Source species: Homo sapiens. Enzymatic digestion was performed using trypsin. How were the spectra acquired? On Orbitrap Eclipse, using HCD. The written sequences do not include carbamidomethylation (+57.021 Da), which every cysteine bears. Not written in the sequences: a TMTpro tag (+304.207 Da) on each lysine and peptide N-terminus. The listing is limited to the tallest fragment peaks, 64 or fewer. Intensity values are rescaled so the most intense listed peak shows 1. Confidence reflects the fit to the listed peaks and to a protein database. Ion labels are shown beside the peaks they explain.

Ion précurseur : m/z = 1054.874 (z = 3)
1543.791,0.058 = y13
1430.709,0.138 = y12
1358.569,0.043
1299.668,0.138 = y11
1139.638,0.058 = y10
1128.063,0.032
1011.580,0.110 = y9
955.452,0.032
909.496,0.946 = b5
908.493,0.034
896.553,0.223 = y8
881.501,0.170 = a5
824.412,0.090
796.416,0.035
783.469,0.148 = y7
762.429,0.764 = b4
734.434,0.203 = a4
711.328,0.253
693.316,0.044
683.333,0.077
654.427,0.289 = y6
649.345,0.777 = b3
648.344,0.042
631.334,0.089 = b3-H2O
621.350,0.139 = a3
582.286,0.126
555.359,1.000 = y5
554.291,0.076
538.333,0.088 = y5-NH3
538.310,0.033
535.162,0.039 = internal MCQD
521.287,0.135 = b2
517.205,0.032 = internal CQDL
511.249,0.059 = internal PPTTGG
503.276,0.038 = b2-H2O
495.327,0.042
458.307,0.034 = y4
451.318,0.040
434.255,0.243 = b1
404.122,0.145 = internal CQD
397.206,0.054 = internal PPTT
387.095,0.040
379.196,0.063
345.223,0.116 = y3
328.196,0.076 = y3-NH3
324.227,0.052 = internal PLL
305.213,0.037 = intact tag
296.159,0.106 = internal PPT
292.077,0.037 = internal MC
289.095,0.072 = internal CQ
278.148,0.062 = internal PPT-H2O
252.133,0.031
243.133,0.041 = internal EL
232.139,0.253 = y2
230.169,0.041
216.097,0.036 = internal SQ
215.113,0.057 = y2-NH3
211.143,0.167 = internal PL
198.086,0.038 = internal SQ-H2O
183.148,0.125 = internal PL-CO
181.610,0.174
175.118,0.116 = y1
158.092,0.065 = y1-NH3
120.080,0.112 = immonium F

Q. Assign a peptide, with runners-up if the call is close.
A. ESQIFPPTTGGAELMCQDLEVPLLGR
Probability correct: 99%

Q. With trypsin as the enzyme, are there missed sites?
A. None were missed.